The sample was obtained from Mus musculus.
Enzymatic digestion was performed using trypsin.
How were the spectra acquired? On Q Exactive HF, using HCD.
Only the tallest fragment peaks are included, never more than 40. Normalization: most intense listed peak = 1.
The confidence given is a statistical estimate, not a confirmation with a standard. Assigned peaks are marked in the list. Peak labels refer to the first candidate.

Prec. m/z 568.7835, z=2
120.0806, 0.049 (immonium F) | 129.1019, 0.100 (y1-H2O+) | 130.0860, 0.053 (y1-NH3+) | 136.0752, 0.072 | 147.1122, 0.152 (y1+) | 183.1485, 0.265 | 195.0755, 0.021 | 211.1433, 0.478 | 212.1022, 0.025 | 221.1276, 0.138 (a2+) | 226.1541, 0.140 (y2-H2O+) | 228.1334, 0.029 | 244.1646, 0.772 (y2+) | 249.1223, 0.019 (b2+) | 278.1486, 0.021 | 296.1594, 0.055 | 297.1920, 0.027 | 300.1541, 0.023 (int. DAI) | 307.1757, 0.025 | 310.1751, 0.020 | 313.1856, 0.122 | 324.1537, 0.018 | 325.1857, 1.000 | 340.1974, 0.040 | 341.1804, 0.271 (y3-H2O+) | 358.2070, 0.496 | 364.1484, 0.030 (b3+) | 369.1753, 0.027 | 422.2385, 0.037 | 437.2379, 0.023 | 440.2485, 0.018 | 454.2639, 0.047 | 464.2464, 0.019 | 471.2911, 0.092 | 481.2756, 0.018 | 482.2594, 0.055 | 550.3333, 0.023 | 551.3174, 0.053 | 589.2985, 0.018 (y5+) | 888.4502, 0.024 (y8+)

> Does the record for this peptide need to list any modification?
No, none to report.

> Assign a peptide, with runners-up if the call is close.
{"TFDAIVMDPK": "99%"}